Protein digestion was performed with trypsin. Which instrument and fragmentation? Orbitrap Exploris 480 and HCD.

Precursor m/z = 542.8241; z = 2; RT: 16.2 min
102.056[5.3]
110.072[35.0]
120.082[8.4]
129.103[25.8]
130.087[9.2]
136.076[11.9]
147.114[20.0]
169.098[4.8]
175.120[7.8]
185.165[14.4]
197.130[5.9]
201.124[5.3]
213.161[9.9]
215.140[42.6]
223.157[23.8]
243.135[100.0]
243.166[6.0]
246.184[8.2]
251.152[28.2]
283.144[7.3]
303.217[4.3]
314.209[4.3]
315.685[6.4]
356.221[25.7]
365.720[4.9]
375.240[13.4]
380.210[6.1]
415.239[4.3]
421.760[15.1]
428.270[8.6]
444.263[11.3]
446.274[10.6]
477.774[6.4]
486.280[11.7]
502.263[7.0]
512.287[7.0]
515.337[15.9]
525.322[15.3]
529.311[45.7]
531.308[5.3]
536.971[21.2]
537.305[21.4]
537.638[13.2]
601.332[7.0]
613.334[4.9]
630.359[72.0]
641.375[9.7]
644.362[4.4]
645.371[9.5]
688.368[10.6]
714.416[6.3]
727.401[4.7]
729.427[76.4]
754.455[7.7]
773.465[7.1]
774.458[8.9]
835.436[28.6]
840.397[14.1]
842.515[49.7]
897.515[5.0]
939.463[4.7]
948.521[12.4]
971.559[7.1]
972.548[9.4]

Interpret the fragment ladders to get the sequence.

In neutral form, the 2+ precursor at m/z 542.8241 has a mass of 1083.634 Da.

For the y series, read from the C-terminus and start from water plus a proton (19.018):
y1 147.114: +128.096 = K
y2 303.217: +156.103 = R
y4 529.311: +226.094 = a gap (could be E + P, in either order)
y5 630.359: +101.048 = T
y6 729.427: +99.068 = V
y7 842.515: +113.088 = L/I
y8 971.559: +129.044 = E
How far from the last y ion to MH+? 113.08 = L/I

The b series is read from the N-terminus and starts from a proton (1.007):
b2 243.135: +242.128 = a gap (could be E + L/I, or K + N, in either order)
b3 356.221: +113.086 = L/I

Combined: LELVT{226.094}RK. These steps give only the mass of each gap. L is written for L/I.

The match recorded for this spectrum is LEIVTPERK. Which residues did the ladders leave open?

PE accounts for the 226.094 gap (calc. 226.095).
The whole peptide comes to 1083.629 Da, against 1083.634 measured.

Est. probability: 99%
Interpreted peaks:
Imm-E: 102.06
y1-H2O: 129.10
y1-NH3: 130.09
y1: 147.11
int. IV-CO: 185.17
int. VT: 201.12
int. IV: 213.16
a2: 215.14
b2: 243.14
y2: 303.22
int. IVT: 314.21
y5^2: 315.69
b3: 356.22
y7^2: 421.76
y8-NH3^2: 477.77
y8^2: 486.28
y4-NH3: 512.29
y4: 529.31
y5-NH3: 613.33
y5: 630.36
y6: 729.43
y7: 842.52
y8: 971.56